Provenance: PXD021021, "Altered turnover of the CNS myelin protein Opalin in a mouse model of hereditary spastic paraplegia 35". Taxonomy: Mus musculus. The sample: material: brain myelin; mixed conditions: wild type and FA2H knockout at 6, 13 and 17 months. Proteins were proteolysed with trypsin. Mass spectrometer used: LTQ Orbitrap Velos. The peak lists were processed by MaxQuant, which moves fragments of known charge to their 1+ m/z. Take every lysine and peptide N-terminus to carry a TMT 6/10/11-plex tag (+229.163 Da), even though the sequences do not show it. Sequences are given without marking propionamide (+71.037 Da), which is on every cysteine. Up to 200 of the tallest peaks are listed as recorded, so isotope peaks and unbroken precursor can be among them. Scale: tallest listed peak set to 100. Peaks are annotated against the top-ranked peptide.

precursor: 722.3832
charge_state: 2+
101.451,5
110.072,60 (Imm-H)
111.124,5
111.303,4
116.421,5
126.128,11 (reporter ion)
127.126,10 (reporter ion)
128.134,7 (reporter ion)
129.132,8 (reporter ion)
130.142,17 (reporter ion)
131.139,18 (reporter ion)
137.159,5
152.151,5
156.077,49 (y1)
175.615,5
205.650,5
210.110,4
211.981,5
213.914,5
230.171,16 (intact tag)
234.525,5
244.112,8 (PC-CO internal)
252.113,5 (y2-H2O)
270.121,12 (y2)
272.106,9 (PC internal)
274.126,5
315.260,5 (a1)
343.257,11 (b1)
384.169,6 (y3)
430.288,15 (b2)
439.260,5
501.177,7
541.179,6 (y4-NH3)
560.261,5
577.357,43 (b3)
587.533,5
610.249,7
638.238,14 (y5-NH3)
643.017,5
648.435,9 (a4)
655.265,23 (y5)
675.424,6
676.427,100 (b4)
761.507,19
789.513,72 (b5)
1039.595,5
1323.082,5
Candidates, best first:
1) ISFVIPCNNH (0.99)
Elemental formula: C62[13C]4H103N16[15N]O17S
Matched intensity: 80%
Residues the ladder does not order: P6-C7